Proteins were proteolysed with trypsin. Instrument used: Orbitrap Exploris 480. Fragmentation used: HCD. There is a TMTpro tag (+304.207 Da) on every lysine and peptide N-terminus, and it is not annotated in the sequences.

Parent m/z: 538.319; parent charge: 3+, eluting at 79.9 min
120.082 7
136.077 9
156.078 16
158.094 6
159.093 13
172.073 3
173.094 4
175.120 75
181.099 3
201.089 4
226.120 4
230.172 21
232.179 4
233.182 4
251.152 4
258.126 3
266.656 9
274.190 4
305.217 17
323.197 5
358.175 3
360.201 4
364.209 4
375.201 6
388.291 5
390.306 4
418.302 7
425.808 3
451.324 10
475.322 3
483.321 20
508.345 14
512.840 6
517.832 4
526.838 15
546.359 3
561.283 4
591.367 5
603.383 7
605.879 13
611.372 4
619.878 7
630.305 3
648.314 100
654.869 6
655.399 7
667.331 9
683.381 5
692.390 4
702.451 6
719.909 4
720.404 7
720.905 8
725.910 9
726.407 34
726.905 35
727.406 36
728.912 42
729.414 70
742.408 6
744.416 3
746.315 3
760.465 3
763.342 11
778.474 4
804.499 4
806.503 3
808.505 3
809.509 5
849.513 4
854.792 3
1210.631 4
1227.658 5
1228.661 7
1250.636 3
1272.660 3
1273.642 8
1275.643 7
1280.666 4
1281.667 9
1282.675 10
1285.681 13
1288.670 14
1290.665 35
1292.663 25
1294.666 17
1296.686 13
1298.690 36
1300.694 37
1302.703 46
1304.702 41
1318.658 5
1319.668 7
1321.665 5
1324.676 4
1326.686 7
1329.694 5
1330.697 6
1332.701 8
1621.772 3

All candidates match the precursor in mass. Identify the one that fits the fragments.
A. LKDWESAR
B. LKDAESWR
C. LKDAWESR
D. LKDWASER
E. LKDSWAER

The answer is E. Number of matched b and y ions: 7 for A, 7 for B, 7 for C, 8 for D and 11 for E.

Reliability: 0.99
Fragment ions: {"175.120": "y1", "375.201": "y3", "561.283": "y4", "648.314": "y5", "763.342": "y6", "418.302": "b1", "425.808": "b2++", "483.321": "b3++", "526.838": "b4++", "619.878": "b5++", "655.399": "b6++", "158.094": "y1-NH3", "358.175": "y3-NH3", "630.305": "y5-H2O", "746.315": "y6-NH3", "517.832": "b4-H2O++", "390.306": "a1", "159.093": "Imm-W", "305.217": "whole tag"}